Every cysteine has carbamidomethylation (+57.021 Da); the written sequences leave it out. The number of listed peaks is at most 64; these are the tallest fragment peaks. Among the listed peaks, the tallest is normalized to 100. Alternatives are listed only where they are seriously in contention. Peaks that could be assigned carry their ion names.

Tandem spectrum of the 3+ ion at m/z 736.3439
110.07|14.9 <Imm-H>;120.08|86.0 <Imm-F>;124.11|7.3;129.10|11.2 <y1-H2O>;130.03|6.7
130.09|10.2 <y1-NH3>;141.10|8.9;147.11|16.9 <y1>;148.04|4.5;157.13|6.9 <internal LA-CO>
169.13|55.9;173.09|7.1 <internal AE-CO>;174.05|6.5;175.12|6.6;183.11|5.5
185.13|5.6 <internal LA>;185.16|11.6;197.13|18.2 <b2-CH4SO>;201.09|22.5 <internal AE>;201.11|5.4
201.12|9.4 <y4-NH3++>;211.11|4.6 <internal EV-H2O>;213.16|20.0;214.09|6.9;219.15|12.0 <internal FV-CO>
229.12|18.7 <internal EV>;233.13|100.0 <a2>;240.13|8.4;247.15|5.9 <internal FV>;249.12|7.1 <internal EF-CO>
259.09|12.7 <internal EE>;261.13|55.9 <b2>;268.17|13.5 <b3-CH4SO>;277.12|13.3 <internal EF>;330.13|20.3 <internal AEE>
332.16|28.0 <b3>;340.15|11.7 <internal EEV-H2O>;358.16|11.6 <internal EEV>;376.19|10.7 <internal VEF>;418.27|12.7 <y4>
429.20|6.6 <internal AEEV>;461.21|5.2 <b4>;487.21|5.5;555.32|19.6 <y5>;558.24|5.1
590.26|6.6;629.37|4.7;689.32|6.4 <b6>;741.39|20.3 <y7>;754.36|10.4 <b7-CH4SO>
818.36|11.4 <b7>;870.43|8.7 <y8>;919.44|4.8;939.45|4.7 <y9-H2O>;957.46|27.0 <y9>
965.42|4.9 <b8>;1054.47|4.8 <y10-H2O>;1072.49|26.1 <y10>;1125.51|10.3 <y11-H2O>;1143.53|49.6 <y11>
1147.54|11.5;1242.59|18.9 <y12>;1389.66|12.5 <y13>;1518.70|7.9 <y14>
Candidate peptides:
* M(+15.99)LAEEVEFVADSEGEHGTLK	99%
Molecular formula: C94H147N23O36S
Precursor error: -0.0 ppm
Matched intensity: 81%
Cleavages seen: 14 of 19
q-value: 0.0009
Protein match: Pre-rRNA-processing protein TSR1 homolog (LOC118262148, A0A9R0E2N4)
Location: 252-271
Organism: Spodoptera frugiperda
Measured neutral mass: 2206.010 Da
Cleavage: one end was not made by the enzyme
Order not fixed by the main ion series: M1-L2, E5-V6, G14-E15, G17-L19

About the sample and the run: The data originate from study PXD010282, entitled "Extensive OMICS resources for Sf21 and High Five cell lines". Organisms in this study: Spodoptera frugiperda and Trichoplusia ni. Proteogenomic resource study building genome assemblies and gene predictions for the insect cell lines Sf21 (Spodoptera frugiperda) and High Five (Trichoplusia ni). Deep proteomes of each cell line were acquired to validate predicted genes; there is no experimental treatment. Sample conditions: strain: Sf21; material: cells; extract: tryptic peptides, high pH reversed-phase prefractionated; method: MaxQuant Andromeda peak list, HCD FTMS. The protease here was trypsin. Multiply charged fragments may be listed at their singly charged m/z, since the data were charge-deconvoluted.